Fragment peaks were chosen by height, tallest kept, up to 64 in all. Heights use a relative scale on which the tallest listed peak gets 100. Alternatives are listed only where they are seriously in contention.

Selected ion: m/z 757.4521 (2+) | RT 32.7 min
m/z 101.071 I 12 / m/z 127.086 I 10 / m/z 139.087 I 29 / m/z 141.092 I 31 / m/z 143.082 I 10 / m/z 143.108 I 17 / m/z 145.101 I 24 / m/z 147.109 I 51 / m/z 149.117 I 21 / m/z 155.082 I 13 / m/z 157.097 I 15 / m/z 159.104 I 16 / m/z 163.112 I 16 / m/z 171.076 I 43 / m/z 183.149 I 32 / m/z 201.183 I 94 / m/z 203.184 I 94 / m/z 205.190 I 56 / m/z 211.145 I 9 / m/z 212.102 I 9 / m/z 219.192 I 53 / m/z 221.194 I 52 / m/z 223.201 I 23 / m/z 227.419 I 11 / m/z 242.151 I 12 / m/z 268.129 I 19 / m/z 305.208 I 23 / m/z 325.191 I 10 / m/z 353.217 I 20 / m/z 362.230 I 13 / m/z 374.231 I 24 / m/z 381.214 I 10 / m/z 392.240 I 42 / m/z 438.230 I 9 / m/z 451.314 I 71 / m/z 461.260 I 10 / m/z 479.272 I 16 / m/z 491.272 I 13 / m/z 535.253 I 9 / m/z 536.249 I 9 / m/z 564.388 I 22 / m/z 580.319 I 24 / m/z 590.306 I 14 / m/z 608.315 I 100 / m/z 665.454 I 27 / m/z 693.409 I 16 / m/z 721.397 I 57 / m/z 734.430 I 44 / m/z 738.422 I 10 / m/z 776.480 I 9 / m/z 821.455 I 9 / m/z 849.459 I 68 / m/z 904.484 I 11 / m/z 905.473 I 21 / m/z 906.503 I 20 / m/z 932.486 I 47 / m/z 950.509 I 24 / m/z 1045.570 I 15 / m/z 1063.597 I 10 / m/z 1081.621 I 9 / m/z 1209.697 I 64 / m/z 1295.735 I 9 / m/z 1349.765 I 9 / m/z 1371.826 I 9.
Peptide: [iTRAQ8plex]-SSELQTIK[iTRAQ8plex]
Reliability: very strong
Modified residues: an iTRAQ 8-plex tag on the N-terminus and an iTRAQ 8-plex tag on K8; Mass error: -5.0 ppm; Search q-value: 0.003; Neutral mass: 1512.890 Da
Annotation: {"101.071": "immonium Q", "305.208": "cleaved tag", "392.240": "b1", "451.314": "y1", "461.260": "b2-18", "479.272": "b2", "564.388": "y2", "580.319": "a3", "590.306": "b3-18", "608.315": "b3", "665.454": "y3", "721.397": "b4", "776.480": "y4-17", "849.459": "b5", "932.486": "b6-18", "950.509": "b6", "1045.570": "b7-18", "1063.597": "b7"}

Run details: The sample was sourced from Capra hircus. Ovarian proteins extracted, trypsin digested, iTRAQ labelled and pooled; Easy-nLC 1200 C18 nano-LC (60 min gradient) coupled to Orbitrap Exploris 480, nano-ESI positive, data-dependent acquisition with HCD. Sample conditions: strain: Anhui white goat; material: ovary; itraq mix: prepubertal and pubertal ovaries. The proteins underwent trypsin digestion.